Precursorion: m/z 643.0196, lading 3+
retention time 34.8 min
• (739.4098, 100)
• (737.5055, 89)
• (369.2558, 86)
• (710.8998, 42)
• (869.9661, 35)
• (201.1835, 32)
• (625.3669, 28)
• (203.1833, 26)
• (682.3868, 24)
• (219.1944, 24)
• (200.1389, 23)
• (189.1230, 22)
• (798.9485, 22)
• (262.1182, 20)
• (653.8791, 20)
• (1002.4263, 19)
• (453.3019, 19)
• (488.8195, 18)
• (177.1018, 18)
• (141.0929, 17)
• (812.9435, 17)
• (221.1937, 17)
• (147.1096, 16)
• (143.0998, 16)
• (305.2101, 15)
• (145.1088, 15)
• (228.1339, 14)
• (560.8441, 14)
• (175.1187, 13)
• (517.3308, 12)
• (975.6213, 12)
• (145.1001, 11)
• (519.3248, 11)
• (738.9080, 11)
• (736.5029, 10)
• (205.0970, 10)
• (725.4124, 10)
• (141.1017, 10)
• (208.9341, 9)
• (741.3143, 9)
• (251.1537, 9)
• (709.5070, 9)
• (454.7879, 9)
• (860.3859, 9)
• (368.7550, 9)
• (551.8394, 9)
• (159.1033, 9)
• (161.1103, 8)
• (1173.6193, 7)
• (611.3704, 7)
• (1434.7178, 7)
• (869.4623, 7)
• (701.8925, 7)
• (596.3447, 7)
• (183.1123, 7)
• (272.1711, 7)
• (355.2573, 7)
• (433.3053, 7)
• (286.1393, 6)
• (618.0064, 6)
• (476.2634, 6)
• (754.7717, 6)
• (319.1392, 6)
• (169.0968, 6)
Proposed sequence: (+304.21)-K(+304.21)PAAGSEGGGGFNLG
Confidence: very strong, 99%
Elemental formula: C70[13C]14H135N23[15N]2O26
Monoisotopic mass: 1926.0420 Da
Bond coverage: 12 of 14
Measured neutral mass: 1926.037 Da
Specificity: one end was not made by the enzyme
Peak assignments:
- 141.1017: internal PA-CO
- 169.0968: internal PA
- 177.1018: internal GF-CO
- 189.1230: y2+
- 200.1389: internal NL-CO
- 205.0970: internal GF
- 228.1339: internal NL
- 262.1182: internal FN
- 286.1393: y3-NH3+
- 305.2101: tag ion
- 319.1392: internal GFN
- 369.2558: b1++
- 453.3019: b3++
- 488.8195: b4++
- 517.3308: b5++
- 551.8394: b6-H2O++
- 560.8441: b6++
- 625.3669: b7++
- 653.8791: b8++
- 682.3868: b9++
- 701.8925: b10-H2O++
- 709.5070: a1+
- 710.8998: b10++
- 737.5055: b1+
- 739.4098: b11++
- 812.9435: b12++
- 869.9661: b13++

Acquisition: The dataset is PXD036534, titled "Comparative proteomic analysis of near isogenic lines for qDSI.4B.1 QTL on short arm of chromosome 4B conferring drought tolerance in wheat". The sample is from Triticum aestivum. Recorded for this sample: strain: near-isogenic line pair qDSI.4B.1-8; material: flag leaf; time: 7 days after anthesis; fraction: 8. Enzyme: trypsin. Mass spectrometer: Q Exactive HF.